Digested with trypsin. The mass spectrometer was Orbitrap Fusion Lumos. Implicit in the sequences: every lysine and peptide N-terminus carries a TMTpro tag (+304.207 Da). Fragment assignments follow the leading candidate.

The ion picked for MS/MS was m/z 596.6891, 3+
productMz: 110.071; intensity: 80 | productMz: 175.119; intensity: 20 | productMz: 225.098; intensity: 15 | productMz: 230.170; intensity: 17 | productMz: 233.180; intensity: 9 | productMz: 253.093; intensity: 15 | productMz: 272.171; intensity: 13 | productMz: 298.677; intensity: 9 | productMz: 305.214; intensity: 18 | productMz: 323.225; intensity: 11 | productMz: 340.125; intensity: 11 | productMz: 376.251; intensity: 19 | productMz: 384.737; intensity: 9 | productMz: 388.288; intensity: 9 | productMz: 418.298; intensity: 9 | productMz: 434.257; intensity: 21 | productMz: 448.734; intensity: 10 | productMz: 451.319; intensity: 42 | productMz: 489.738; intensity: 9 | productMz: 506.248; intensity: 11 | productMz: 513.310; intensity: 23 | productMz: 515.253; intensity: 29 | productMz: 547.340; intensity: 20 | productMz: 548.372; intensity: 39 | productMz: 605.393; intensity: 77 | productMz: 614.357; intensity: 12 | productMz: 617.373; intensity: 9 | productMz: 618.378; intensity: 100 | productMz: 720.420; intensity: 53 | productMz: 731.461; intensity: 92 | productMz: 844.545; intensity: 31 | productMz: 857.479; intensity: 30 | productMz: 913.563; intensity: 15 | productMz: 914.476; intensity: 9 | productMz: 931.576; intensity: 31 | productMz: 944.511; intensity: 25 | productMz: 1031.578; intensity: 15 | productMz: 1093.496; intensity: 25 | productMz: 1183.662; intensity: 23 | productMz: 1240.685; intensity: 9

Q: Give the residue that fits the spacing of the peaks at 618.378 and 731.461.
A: The two peaks differ by 113.083; this matches leucine or isoleucine (L/I), residue mass 113.084.

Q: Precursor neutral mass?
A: The calculation (m/z − 1.00728) × 3 returns 1787.045 Da.

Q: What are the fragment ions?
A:
110.071	immonium H
225.098	internal-SH
253.093	internal-HD
305.214	whole tag
340.125	internal-SHD
434.257	b1
451.319	y1
547.340	b2
548.372	y2
605.393	y3
618.378	b3
720.420	y4
731.461	b4
844.545	b5
857.479	y5
913.563	b6-H2O
931.576	b6
944.511	y6
1183.662	b8
1240.685	b9

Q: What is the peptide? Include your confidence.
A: ELAIISHDGPK (prob. 0.99)